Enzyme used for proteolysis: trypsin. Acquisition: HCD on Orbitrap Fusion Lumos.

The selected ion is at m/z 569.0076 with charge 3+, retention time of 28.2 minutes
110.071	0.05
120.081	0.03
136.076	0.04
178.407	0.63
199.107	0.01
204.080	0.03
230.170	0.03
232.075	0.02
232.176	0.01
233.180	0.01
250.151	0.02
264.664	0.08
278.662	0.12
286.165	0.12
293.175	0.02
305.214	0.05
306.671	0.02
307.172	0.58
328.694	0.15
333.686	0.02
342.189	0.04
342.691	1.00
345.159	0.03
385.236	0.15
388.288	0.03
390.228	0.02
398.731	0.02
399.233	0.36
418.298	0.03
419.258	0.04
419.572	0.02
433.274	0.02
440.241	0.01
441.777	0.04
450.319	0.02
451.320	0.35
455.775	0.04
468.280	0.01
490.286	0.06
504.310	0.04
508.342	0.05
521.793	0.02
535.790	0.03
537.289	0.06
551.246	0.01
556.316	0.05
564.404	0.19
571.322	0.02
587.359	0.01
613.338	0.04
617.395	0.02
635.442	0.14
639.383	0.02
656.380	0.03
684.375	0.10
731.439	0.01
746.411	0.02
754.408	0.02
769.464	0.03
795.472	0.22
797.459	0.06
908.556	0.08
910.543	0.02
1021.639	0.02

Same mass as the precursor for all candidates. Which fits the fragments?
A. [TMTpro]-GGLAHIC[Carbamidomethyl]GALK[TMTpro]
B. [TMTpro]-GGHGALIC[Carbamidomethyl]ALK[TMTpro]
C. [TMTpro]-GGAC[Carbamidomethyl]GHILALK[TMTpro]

B

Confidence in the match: 99%
Fragment annotation:
342.691,b5++
307.172,b4++
399.233,b6++
451.320,y1+
795.472,y4+
564.404,y2+
635.442,y3+
278.662,b3++
684.375,b5+
908.556,y5+
797.459,b6+
305.214,whole tag
110.071,Imm-H
556.316,b3+
613.338,b4+
455.775,b7++
419.258,b2+
345.159,IC[Carbamidomethyl]A internal
535.790,b8++
769.464,a6+
204.080,C[Carbamidomethyl]A-CO internal
656.380,a5+
333.686,b5-H2O++
232.075,C[Carbamidomethyl]A internal
910.543,b7+
1021.639,y6+
390.228,b6-H2O++